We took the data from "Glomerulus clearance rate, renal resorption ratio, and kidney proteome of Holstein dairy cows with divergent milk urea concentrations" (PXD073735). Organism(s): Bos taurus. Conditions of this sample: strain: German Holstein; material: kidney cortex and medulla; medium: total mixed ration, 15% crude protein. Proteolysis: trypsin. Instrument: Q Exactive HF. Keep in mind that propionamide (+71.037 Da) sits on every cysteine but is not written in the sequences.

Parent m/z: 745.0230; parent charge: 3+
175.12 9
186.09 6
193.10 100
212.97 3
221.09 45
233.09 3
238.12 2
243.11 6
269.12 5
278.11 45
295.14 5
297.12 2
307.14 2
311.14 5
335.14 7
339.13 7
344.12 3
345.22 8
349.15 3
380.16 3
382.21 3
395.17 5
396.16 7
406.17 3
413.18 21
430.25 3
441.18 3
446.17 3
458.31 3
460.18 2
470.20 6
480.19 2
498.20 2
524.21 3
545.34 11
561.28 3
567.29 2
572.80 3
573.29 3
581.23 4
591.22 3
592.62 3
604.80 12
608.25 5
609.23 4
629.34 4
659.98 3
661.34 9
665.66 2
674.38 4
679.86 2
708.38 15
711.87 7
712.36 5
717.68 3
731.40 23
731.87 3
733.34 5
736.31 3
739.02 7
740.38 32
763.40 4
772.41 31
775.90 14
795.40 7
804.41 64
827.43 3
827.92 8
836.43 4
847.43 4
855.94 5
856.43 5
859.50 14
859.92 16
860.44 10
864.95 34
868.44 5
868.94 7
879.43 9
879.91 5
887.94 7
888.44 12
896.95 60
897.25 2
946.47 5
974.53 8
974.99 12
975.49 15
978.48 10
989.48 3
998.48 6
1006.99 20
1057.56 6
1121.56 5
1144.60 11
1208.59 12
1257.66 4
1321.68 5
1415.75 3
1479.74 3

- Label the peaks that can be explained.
  y1: 175.12
GQ internal: 186.09
a2: 193.10
b2: 221.09
GQG internal: 243.11
b3: 278.11
y3: 345.22
YGQ internal: 349.15
GYGQ internal: 406.17
a4: 413.18
y8²⁺: 430.25
b4: 441.18
y4: 458.31
a5: 470.20
b5-H2O: 480.19
b5: 498.20
y5: 545.34
y10²⁺: 561.28
y11-CH4SO²⁺: 572.80
y11²⁺: 604.80
b6-H2O: 608.25
b6-NH3: 609.23
y12-CH4SO²⁺: 629.34
y12²⁺: 661.34
y6: 674.38
y14-CH4SO²⁺: 708.38
y13²⁺: 711.87
y7: 731.40
b8-H2O: 736.31
precursor-H2O³⁺: 739.02
y14²⁺: 740.38
y16-CH4SO²⁺: 772.41
y15²⁺: 775.90
y16-H2O²⁺: 795.40
y16²⁺: 804.41
y17-CH4SO²⁺: 836.43
y8: 859.50
y17-NH3²⁺: 859.92
y18-CH4SO²⁺: 864.95
y17²⁺: 868.44
y17²⁺ M+1: 868.94
y18-H2O²⁺: 887.94
y18-NH3²⁺: 888.44
y18²⁺: 896.95
y9: 974.53
y20-CH4SO²⁺: 974.99
y20-CH4SO²⁺ M+1: 975.49
y19²⁺: 978.48
y20-NH3²⁺: 998.48
y20²⁺: 1006.99
y10-CH4SO: 1057.56
y10: 1121.56
y11-CH4SO: 1144.60
y11: 1208.59
y12: 1321.68
y14-CH4SO: 1415.75
y14: 1479.74

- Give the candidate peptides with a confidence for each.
    GYGYGQGAGTLSM[Oxidation]DKGESLGIR 99%

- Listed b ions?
  b2, b3, b4 and b5.

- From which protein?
  Cysteine and glycine-rich protein 1 (CSRP1, Q3MHY1), residues 70 to 91.

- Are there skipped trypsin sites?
  1 left uncut: after K15.

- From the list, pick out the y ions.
  y1, y3, y4, y5, y6, y7, y8, y9, y10, y11, y12, y13, y14, y15, y16, y17, y18, y19 and y20.